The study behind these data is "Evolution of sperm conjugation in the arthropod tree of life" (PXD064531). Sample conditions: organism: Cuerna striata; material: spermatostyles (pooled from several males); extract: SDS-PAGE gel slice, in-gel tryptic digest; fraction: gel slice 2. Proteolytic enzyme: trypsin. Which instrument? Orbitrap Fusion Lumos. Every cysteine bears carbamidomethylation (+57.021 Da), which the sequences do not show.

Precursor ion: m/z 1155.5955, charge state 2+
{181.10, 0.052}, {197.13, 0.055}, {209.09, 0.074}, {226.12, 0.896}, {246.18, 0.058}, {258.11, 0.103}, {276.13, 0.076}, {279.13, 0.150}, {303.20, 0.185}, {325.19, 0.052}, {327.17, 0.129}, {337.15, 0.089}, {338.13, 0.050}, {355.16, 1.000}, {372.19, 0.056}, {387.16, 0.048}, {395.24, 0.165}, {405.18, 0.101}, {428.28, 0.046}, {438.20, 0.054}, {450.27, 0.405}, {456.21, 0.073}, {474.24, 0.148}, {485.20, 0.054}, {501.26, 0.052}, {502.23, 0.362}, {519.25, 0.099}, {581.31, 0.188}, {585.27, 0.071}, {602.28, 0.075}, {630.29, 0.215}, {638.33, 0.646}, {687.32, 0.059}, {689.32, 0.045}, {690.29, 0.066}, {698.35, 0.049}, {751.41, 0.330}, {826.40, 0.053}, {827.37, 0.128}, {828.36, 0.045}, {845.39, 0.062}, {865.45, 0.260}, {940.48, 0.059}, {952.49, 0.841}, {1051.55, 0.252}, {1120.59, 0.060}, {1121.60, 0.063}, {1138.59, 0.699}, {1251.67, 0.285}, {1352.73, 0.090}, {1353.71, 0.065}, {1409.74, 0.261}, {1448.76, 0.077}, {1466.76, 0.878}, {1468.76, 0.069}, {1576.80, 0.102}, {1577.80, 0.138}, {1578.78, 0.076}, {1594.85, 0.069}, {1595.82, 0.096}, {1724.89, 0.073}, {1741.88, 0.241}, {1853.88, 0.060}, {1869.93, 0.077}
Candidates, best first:
  LTPQEFQGGTISVSNLGMFGVK 99%
Modifications: none
Formula: C103H164N26O32S
Monoisotopic mass: 2309.1726 Da
Matched intensity: 81%
Cleavages seen: 15 of 21
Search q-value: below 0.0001
Fragment matches:
{181.10, 0.052} <unknown>, {197.13, 0.055} <b2-H2O>, {209.09, 0.074} <unknown>, {226.12, 0.896} <int PQ>, {246.18, 0.058} <y2>, {258.11, 0.103} <int QE>, {276.13, 0.076} <int FQ>, {279.13, 0.150} <unknown>, {303.20, 0.185} <y3>, {325.19, 0.052} <unknown>, {327.17, 0.129} <int TPQ>, {337.15, 0.089} <int PQE-H2O>, {338.13, 0.050} <unknown>, {355.16, 1.000} <int PQE>, {372.19, 0.056} <int SNLG>, {387.16, 0.048} <int QEF-H2O>, {395.24, 0.165} <unknown>, {405.18, 0.101} <int QEF>, {428.28, 0.046} <unknown>, {438.20, 0.054} <unknown>, {450.27, 0.405} <y4>, {456.21, 0.073} <int TPQE>, {474.24, 0.148} <unknown>, {485.20, 0.054} <unknown>, {501.26, 0.052} <unknown>, {502.23, 0.362} <int PQEF>, {519.25, 0.099} <unknown>, {581.31, 0.188} <y5>, {585.27, 0.071} <unknown>, {602.28, 0.075} <unknown>, {630.29, 0.215} <int PQEFQ>, {638.33, 0.646} <y6>, {687.32, 0.059} <unknown>, {689.32, 0.045} <unknown>, {690.29, 0.066} <unknown>, {698.35, 0.049} <b6-H2O>, {751.41, 0.330} <y7>, {826.40, 0.053} <b7-H2O>, {827.37, 0.128} <unknown>, {828.36, 0.045} <unknown>, {845.39, 0.062} <unknown>, {865.45, 0.260} <y8>, {940.48, 0.059} <unknown>, {952.49, 0.841} <y9>, {1051.55, 0.252} <y10>, {1120.59, 0.060} <y11-H2O>, {1121.60, 0.063} <unknown>, {1138.59, 0.699} <y11>, {1251.67, 0.285} <y12>, {1352.73, 0.090} <y13>, {1353.71, 0.065} <unknown>, {1409.74, 0.261} <y14>, {1448.76, 0.077} <y15-H2O>, {1466.76, 0.878} <y15>, {1468.76, 0.069} <unknown>, {1576.80, 0.102} <y16-H2O>, {1577.80, 0.138} <y16-NH3>, {1578.78, 0.076} <unknown>, {1594.85, 0.069} <unknown>, {1595.82, 0.096} <unknown>, {1724.89, 0.073} <unknown>, {1741.88, 0.241} <y17>, {1853.88, 0.060} <y18-NH3>, {1869.93, 0.077} <unknown>